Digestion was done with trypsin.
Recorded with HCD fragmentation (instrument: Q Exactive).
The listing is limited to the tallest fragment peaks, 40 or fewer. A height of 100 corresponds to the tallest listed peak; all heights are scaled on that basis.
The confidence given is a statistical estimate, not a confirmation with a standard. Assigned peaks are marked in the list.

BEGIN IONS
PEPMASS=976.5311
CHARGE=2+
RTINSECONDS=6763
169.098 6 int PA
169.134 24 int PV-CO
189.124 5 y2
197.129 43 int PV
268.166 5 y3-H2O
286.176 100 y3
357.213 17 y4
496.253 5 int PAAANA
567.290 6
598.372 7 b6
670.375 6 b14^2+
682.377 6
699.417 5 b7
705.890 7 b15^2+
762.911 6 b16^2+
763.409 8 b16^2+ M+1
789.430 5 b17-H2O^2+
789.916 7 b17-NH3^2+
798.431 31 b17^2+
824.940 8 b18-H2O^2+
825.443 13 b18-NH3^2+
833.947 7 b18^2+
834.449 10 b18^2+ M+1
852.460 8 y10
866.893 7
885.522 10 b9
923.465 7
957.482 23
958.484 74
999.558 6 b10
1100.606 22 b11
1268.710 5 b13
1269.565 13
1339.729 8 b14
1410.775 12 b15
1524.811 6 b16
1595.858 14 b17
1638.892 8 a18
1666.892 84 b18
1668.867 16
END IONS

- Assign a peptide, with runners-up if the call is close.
  LRGTAVTSVNTPAAANAAPVA
Conf.: very high
Competing matches: none found

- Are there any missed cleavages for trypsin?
  Cleavage did not occur after R2; the total is 1.